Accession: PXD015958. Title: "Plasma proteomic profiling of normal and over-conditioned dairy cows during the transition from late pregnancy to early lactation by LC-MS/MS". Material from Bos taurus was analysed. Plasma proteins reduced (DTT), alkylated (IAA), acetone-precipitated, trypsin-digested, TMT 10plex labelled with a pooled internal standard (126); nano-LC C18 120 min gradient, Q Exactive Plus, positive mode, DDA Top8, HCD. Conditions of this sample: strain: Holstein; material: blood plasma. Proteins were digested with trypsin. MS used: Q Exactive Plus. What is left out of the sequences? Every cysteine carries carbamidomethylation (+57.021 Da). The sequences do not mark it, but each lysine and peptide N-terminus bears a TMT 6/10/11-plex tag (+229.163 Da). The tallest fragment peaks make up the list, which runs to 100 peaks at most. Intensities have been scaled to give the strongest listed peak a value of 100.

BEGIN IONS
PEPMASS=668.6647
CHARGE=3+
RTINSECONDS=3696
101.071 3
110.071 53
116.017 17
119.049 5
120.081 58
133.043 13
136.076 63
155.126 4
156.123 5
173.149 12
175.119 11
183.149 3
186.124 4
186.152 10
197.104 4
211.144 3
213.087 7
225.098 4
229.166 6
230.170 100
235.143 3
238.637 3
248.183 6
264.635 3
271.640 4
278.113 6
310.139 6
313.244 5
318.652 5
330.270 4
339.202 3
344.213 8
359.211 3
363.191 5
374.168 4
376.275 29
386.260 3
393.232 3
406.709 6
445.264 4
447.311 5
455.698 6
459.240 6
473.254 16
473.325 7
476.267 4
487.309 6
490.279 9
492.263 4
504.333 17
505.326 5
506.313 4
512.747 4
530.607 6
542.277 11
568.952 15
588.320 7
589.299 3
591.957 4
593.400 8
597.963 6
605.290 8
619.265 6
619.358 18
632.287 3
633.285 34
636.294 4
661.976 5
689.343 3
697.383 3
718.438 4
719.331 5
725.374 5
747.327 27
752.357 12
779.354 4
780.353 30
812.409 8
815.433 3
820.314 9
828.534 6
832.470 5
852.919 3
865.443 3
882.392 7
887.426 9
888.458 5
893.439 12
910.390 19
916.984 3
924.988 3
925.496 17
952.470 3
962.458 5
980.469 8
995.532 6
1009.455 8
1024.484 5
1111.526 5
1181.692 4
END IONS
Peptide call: DNCQYVYNVDQK - 90%
Mods: only the fixed ones; Chemical formula: C81[13C]8H136N20[15N]2O28S; Theoretical neutral mass: 2002.9824 Da; Precursor error: -5.1 ppm; Cleavages seen: 9 of 11; Taxon: Bos taurus
Identified fragments: 376.28 = y1 +K; 504.33 = y2 +Q; 619.36 = y3 +D; 832.47 = y5 +NV; 995.53 = y6 +Y; 459.24 = b2 +DN; 619.27 = b3 +C; 747.33 = b4 +Q; 910.39 = b5 +Y; 1009.46 = b6 +V; 487.31 = y2-NH3; 719.33 = a4; 882.39 = a5; 101.07 = Imm-Q; 133.04 = Imm-C(cam); 136.08 = Imm-Y; 230.17 = tag ion